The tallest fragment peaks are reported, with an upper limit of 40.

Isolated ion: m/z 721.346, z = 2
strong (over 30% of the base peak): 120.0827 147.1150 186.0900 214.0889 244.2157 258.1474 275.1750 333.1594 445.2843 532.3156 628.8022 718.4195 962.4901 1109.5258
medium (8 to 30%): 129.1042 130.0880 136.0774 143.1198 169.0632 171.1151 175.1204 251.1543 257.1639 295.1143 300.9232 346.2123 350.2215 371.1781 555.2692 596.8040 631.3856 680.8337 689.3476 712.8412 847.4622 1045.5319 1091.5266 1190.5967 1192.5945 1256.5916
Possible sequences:
1. ANFM(ox)DESVSGIQK: very high
PTMs: oxidation on M4; Formula: C60H96N16O23S; Monoisotopic mass: 1440.6555 Da; Bond coverage: 10 of 12; Order taken from the database: A1-N2, G10-I11
Ion assignments: 120.0827 is imm(F) | 129.1042 is y1-H2O | 130.0880 is y1-NH3 | 143.1198 is int(GI-CO) | 147.1150 is y1 | 169.0632 is b2-NH3 | 171.1151 is int(GI) | 186.0900 is b2 | 257.1639 is y2-H2O | 258.1474 is y2-NH3 | 275.1750 is y2 | 295.1143 is int(FM(ox)) | 333.1594 is b3 | 445.2843 is y4 | 532.3156 is y5 | 555.2692 is y10++ | 596.8040 is y11-CH4SO++ | 628.8022 is y11++ | 631.3856 is y6 | 689.3476 is parent-CH4SO++ | 718.4195 is y7 | 847.4622 is y8 | 962.4901 is y9 | 1045.5319 is y10-CH4SO | 1091.5266 is y10-H2O | 1109.5258 is y10 | 1192.5945 is y11-CH4SO | 1256.5916 is y11

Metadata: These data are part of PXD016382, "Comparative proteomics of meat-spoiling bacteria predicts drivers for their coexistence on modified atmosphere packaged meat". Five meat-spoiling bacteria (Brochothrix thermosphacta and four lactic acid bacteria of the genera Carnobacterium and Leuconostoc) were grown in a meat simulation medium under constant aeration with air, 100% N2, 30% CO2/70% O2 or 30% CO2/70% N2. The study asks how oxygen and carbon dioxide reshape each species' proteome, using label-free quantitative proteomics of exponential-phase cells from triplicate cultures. Experimental condition: material: bacterial cells; medium: meat simulation medium; time: exponential growth phase. Digestion: trypsin. The spectra come from Q Exactive HF-X, and fragmentation was by HCD.